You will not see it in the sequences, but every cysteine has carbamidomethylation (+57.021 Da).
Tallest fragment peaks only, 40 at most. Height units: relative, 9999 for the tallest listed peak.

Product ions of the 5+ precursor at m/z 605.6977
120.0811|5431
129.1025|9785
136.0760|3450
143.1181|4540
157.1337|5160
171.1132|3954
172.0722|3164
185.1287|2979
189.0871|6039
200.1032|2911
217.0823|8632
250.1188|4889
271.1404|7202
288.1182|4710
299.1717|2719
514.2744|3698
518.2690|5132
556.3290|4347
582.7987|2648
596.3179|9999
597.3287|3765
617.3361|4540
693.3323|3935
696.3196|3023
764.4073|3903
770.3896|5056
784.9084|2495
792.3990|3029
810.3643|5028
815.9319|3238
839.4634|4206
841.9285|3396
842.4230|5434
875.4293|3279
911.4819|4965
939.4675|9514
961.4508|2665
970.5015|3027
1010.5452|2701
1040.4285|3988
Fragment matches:
m/z 120.0811: immonium F
m/z 189.0871: a2+
m/z 217.0823: b2+
m/z 288.1182: b3+
m/z 514.2744: y5+
m/z 582.7987: y11++
m/z 875.4293: y25+++
m/z 961.4508: y18++
Hits:
1. SEALGVGDVKFPSEMNAQGDKVHNPAGNR, 60%
2. other, 40%

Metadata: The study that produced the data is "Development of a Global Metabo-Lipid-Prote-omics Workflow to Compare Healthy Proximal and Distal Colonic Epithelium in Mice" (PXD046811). This sample is of Mus musculus origin. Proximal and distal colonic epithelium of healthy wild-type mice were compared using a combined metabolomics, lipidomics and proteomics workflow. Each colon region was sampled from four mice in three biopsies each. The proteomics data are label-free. Sample conditions: genotype: wild type; health: healthy. Protein digestion was performed with trypsin. The fragmentation method was HCD, and the measurements were made on Q Exactive HF-X.